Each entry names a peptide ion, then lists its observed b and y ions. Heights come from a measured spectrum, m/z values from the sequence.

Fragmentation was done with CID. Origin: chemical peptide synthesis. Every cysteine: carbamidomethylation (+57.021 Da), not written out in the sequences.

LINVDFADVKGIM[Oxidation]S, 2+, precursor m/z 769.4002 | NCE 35
227.175(3) [b2+]
253.085(20) [y2+]
341.218(23) [b3+]
366.169(2) [y3+]
383.194(1) [y7++]
423.191(8) [y4+]
440.287(17) [b4+]
492.247(2) [y9++]
549.760(1) [y10++]
551.286(62) [y5+]
555.314(22) [b5+]
558.308(1) [b10++]
586.819(2) [b11++]
599.295(1) [y11++]
643.361(8) [b12++]
650.354(35) [y6+]
656.316(13) [y12++]
702.382(37) [b6+]
712.858(2) [y13++]
716.879(77) [b13++]
765.381(1) [y7+]
773.419(4) [b7+]
836.418(65) [y8+]
888.446(21) [b8+]
983.487(56) [y9+]
987.515(51) [b9+]
1098.514(100) [y10+]
1115.609(12) [b10+]
1172.631(5) [b11+]
1197.582(19) [y11+]
1285.715(80) [b12+]
1311.625(28) [y12+]
1424.709(1) [y13+]
1432.750(1) [b13+]

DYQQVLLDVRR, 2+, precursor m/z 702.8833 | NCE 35
279.098(1) [b2+]
331.220(1) [y2+]
386.245(1) [y6++]
407.156(2) [b3+]
430.288(21) [y3+]
435.780(1) [y7++]
499.809(2) [y8++]
535.215(4) [b4+]
545.315(4) [y4+]
563.838(3) [y9++]
634.283(7) [b5+]
645.370(100) [y10++]
658.399(3) [y5+]
747.367(4) [b6+]
771.484(3) [y6+]
860.451(4) [b7+]
870.552(2) [y7+]
975.478(2) [b8+]
998.611(1) [y8+]
1074.547(1) [b9+]
1126.669(1) [y9+]
1230.648(6) [b10+]

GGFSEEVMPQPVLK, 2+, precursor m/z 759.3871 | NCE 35
260.197(4) [y2+]
262.119(1) [b3+]
349.151(2) [b4+]
359.265(1) [y3+]
406.739(1) [y7++]
456.273(24) [y8++]
456.318(24) [y4+]
478.193(2) [b5+]
584.377(2) [y5+]
585.315(1) [y10++]
607.236(6) [b6+]
628.831(2) [y11++]
681.429(100) [y6+]
702.366(3) [y12++]
706.304(37) [b7+]
812.470(58) [y7+]
837.345(60) [b8+]
911.538(19) [y8+]
934.398(2) [b9+]
1040.581(10) [y9+]
1062.456(20) [b10+]
1159.509(1) [b11+]
1169.623(4) [y10+]
1256.656(1) [y11+]
1258.577(8) [b12+]
1371.661(14) [b13+]

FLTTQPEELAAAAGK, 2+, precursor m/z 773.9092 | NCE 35
261.160(3) [b2+]
275.171(2) [y3+]
301.187(1) [y7++]
346.208(3) [y4+]
362.207(5) [b3+]
417.246(4) [y5+]
430.230(1) [y9++]
463.255(2) [b4+]
488.283(3) [y6+]
542.785(3) [y11++]
591.314(21) [b5+]
593.309(1) [y12++]
601.367(3) [y7+]
643.833(9) [y13++]
688.366(1) [b6+]
700.375(1) [y14++]
730.409(2) [y8+]
817.409(1) [b7+]
859.452(2) [y9+]
946.452(1) [b8+]
956.505(100) [y10+]
1059.536(1) [b9+]
1084.563(14) [y11+]
1130.573(1) [b10+]
1185.611(10) [y12+]
1201.610(2) [b11+]
1272.647(2) [b12+]
1286.659(9) [y13+]
1343.684(2) [b13+]
1399.743(1) [y14+]
1400.706(1) [b14+]

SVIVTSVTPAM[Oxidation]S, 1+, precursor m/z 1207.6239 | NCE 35
399.260(3) [b4+]
421.175(59) [y4+]
500.308(6) [b5+]
522.223(100) [y5+]
587.340(3) [b6+]
621.291(12) [y6+]
686.408(12) [b7+]
708.323(21) [y7+]
787.456(67) [b8+]
809.371(30) [y8+]
884.509(9) [b9+]
908.439(21) [y9+]
955.546(12) [b10+]
1021.523(11) [y10+]
1102.581(73) [b11+]
1120.592(3) [y11+]

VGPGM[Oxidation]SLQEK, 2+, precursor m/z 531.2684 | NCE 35
157.097(1) [b2+]
254.150(1) [b3+]
276.155(2) [y2+]
311.171(1) [b4+]
376.186(1) [y6++]
404.214(2) [y3+]
404.697(1) [y7++]
453.223(100) [y8++]
458.207(1) [b5+]
481.734(32) [y9++]
517.298(1) [y4+]
545.239(1) [b6+]
604.330(4) [y5+]
658.323(1) [b7+]
751.365(2) [y6+]
786.381(2) [b8+]
808.387(3) [y7+]
905.440(4) [y8+]
915.424(2) [b9+]
962.461(1) [y9+]